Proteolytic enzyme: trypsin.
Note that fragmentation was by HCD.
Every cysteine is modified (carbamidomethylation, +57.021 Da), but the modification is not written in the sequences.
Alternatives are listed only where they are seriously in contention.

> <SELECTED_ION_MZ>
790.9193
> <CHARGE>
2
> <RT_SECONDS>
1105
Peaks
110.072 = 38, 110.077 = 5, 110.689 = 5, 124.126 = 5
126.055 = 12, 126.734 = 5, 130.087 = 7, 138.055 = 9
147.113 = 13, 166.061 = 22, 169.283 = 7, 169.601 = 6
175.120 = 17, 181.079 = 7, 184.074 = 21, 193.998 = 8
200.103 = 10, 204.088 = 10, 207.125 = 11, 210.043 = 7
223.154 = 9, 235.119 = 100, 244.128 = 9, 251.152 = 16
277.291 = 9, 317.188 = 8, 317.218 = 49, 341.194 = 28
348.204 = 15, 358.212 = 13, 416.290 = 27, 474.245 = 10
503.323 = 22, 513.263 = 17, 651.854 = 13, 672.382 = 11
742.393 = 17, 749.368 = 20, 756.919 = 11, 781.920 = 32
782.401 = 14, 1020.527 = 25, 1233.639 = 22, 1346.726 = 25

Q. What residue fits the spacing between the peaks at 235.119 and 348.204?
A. That is a gap of 113.085, so it matches leucine or isoleucine (L/I) (residue mass 113.084).

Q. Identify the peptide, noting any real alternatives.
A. PHLNVGTIGHVDHGK
Probability: 99%
Next best: none found

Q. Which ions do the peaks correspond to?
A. 110.072: imm. H, 130.087: y1-NH3, 147.113: y1, 207.125: a2, 223.154: internal HL-CO, 235.119: b2, 251.152: internal HL, 341.194: y3, 348.204: b3, 742.393: y14++, 749.368: y7, 781.920: parent-H2O++, 782.401: parent-NH3++, 1020.527: y10, 1233.639: y12, 1346.726: y13